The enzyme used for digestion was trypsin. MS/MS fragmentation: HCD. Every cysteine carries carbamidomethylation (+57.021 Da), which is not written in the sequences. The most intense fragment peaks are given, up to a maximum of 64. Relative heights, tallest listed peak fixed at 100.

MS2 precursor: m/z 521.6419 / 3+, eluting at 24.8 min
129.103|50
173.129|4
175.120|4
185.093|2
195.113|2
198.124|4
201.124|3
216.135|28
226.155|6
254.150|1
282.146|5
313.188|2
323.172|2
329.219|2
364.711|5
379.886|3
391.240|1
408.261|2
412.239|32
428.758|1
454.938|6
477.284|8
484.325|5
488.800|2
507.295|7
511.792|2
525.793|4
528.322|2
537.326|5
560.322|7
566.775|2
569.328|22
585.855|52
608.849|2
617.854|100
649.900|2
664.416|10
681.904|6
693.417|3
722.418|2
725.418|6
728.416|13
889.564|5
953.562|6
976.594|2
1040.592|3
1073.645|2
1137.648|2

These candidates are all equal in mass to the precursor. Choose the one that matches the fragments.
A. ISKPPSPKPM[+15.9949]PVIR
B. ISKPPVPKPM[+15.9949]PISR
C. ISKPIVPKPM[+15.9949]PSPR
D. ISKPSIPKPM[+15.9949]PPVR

Candidate A. In terms of matched b and y ions, the counts are 15 for A, 9 for B, 8 for C and 8 for D.

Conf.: very high
Fragment ions: a(2) = 173.129, y(1) = 175.120, internal PS = 185.093, internal PP = 195.113, internal SK-H2O = 198.124, b(2) = 201.124, internal SK = 216.135, internal KP = 226.155, internal PPS = 282.146, internal SKP = 313.188, b(3) = 329.219, y(6) 2+ = 364.711, b(4)-H2O = 408.261, y(11) 3+ = 412.239, y(7) 2+ = 428.758, y(12) 3+ = 454.938, y(8) 2+ = 477.284, y(4) = 484.325, internal PPSPK = 507.295, y(9)-H2O 2+ = 511.792, y(10)-CH4SO 2+ = 537.326, y(10)-H2O 2+ = 560.322, y(10) 2+ = 569.328, y(11)-CH4SO 2+ = 585.855, y(11)-H2O 2+ = 608.849, y(11) 2+ = 617.854, y(12)-CH4SO 2+ = 649.900, y(6)-CH4SO = 664.416, y(12) 2+ = 681.904, y(13)-CH4SO 2+ = 693.417, y(13) 2+ = 725.418, y(6) = 728.416, y(8)-CH4SO = 889.564, y(8) = 953.562, y(9)-CH4SO = 976.594, y(9) = 1040.592, y(10)-CH4SO = 1073.645, y(10) = 1137.648